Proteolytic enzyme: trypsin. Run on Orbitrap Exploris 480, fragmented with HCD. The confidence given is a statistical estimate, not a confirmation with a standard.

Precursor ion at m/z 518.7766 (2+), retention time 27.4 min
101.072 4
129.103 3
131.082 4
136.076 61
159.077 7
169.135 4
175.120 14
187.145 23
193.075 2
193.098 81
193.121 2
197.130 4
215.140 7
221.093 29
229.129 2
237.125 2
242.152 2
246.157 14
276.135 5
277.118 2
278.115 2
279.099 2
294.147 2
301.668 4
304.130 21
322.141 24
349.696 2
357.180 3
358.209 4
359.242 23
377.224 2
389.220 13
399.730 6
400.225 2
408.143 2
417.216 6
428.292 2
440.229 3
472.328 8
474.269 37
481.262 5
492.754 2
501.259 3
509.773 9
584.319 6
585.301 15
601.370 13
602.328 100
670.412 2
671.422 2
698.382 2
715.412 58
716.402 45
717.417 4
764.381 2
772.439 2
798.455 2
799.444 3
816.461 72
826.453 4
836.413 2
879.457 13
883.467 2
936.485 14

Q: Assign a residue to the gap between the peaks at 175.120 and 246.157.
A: Gap of 71.037 observed, consistent with residue mass 71.037 for alanine (A).

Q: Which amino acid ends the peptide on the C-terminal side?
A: Arginine (R).

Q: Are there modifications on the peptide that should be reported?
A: No reportable modification.

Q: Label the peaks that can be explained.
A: immonium Q = 101.072, immonium Y = 136.076, y1 = 175.120, TL-28 internal = 187.145, a2 = 193.098, TL-18 internal = 197.130, TL internal = 215.140, b2 = 221.093, y2-17 = 229.129, LQ internal = 242.152, y2 = 246.157, a3 = 294.147, y5^2+ = 301.668, b3-18 = 304.130, b3 = 322.141, y6-17^2+ = 349.696, LQD internal = 357.180, y6^2+ = 358.209, y3 = 359.242, y7-18^2+ = 399.730, y7-17^2+ = 400.225, b4-18 = 417.216, y4 = 474.269, y8-18^2+ = 481.262, precursor-18^2+ = 509.773, y5-18 = 584.319, y5-17 = 585.301, y5 = 602.328, y6-17 = 698.382, y6 = 715.412, y7-18 = 798.455, y7 = 816.461

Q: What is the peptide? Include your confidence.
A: GYTLQDLAR
How sure: confident, 99%

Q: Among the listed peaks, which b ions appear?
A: b2 and b3.